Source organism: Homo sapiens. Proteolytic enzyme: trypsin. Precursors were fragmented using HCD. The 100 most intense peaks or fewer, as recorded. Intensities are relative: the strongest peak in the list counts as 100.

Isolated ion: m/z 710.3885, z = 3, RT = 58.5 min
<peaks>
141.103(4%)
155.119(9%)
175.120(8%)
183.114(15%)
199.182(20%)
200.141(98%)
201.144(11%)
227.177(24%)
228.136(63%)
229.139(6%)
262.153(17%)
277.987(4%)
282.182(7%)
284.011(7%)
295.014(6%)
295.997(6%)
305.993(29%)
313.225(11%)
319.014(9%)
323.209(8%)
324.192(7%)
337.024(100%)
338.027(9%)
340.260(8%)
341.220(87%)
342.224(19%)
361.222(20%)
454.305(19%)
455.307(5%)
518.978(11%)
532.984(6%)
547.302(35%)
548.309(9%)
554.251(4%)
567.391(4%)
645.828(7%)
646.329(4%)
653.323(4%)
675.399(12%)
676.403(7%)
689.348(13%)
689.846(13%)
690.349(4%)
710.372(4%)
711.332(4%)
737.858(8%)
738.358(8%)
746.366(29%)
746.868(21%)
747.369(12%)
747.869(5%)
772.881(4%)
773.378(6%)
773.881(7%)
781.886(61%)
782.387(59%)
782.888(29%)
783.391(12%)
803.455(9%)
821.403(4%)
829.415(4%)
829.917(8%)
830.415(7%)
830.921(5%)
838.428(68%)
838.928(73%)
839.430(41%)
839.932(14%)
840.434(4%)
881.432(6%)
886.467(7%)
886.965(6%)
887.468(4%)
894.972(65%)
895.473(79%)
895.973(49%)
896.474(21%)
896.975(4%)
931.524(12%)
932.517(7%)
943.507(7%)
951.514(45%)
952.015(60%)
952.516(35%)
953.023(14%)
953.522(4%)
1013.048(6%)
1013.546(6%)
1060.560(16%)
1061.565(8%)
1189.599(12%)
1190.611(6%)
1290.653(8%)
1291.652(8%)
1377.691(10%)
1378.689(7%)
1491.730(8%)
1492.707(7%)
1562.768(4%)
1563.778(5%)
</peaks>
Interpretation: NLLLLANSTEEQQKWVSR
Match probability: 0.99
PTMs: none; Species: Homo sapiens; Precursor neutral mass: 2128.144 Da
Fragment annotation: 175.120 y1 | 199.182 int LL-CO | 200.141 a2 | 201.144 a2 13C | 227.177 int LL | 228.136 b2 | 229.139 b2 13C | 262.153 y2 | 313.225 a3 | 323.209 b3-H2O | 324.192 b3-NH3 | 340.260 int LLL | 341.220 b3 | 342.224 b3 13C | 361.222 y3 | 454.305 b4 | 455.307 b4 13C | 547.302 y4 | 548.309 y4 13C | 567.391 b5 | 645.828 y10 2+ | 646.329 y10 2+ 13C | 675.399 y5 | 676.403 y5 13C | 689.348 y11 2+ | 689.846 y11 2+ 13C | 690.349 y11 2+ 13C2 | 737.858 y12-NH3 2+ | 738.358 y12-NH3 2+ 13C | 746.366 y12 2+ | 746.868 y12 2+ 13C | 747.369 y12 2+ 13C2 | 747.869 y12 2+ 13C3 | 772.881 y13-H2O 2+ | 773.378 y13-NH3 2+ | 773.881 y13-NH3 2+ 13C | 781.886 y13 2+ | 782.387 y13 2+ 13C | 782.888 y13 2+ 13C2 | 783.391 y13 2+ 13C3 | 803.455 y6 | 829.917 y14-NH3 2+ | 830.415 y14-NH3 2+ 13C | 830.921 y14-NH3 2+ 13C2 | 838.428 y14 2+ | 838.928 y14 2+ 13C | 839.430 y14 2+ 13C2 | 839.932 y14 2+ 13C3 | 894.972 y15 2+ | 895.473 y15 2+ 13C | 895.973 y15 2+ 13C2 | 896.474 y15 2+ 13C3 | 931.524 y7 | 951.514 y16 2+ | 952.015 y16 2+ 13C | 952.516 y16 2+ 13C2 | 953.023 y16 2+ 13C3 | 1060.560 y8 | 1061.565 y8 13C | 1189.599 y9 | 1190.611 y9 13C | 1290.653 y10 | 1291.652 y10 13C | 1377.691 y11 | 1378.689 y11 13C | 1491.730 y12 | 1562.768 y13 | 1563.778 y13 13C